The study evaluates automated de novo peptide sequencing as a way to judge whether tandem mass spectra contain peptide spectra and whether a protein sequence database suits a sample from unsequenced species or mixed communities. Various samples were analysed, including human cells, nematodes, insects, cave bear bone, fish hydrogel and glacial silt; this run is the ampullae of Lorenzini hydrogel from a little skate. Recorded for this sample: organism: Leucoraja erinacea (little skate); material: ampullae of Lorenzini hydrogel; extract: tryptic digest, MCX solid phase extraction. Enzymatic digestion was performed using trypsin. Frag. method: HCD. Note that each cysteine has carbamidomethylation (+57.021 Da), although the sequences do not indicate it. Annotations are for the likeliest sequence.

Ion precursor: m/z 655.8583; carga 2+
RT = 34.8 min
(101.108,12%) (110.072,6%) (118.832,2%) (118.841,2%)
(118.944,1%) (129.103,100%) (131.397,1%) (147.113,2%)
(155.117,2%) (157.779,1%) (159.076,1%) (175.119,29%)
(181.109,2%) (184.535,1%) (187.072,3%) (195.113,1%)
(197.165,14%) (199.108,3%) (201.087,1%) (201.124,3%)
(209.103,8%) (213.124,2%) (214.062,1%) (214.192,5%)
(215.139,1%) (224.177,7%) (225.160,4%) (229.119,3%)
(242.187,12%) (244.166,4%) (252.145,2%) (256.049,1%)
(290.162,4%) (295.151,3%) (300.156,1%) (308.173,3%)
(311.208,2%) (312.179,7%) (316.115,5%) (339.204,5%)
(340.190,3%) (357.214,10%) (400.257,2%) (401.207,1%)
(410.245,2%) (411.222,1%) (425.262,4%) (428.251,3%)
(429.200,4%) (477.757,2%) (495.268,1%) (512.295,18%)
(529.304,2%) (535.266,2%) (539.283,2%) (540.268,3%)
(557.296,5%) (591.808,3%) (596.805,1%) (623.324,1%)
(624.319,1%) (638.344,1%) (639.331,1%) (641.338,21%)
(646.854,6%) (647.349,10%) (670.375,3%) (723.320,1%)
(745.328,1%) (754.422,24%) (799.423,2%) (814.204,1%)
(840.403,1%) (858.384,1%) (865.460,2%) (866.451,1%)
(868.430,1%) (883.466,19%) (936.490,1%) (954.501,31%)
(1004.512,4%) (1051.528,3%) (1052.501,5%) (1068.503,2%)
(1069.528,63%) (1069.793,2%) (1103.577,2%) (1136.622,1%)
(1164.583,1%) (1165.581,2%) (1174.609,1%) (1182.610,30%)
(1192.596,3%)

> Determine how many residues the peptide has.
Length: 11 residues.

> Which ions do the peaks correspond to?
- a1, 101.108
- imm. H, 110.072
- int DA-CO, 159.076
- y1, 175.119
- int DA, 187.072
- int AE, 201.087
- int SI, 201.124
- a2, 214.192
- b2-H2O, 224.177
- b2-NH3, 225.160
- int LD, 229.119
- b2, 242.187
- y2-NH3, 295.151
- int LDA, 300.156
- y2, 312.179
- int DAE, 316.115
- b3-H2O, 339.204
- b3-NH3, 340.190
- b3, 357.214
- a4, 400.257
- b4-H2O, 410.245
- b4-NH3, 411.222
- y3, 425.262
- b4, 428.251
- int LDAE, 429.200
- y8++, 477.757
- y4-NH3, 495.268
- y4, 512.295
- y9++, 535.266
- b5-H2O, 539.283
- b5-NH3, 540.268
- b5, 557.296
- y10++, 591.808
- y5-H2O, 623.324
- y5, 641.338
- precursor-H2O++, 646.854
- precursor-NH3++, 647.349
- b6, 670.375
- y6, 754.422
- b7, 799.423
- y7-H2O, 865.460
- y7, 883.466
- y8-H2O, 936.490
- y8, 954.501
- y9-H2O, 1051.528
- y9-NH3, 1052.501
- y9, 1069.528
- y10-NH3, 1165.581
- y10, 1182.610

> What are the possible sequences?
KLDAEIESIHR
Assignment confidence: near certain
Could also be: nothing close
Likely also present: HAVPSCAISEIK, charge 2, m/z 656.34; its peaks: y1 147.113, b2 209.103, b3 308.173, b7 723.320, y9 1004.512, y10 1103.577, y11 1174.609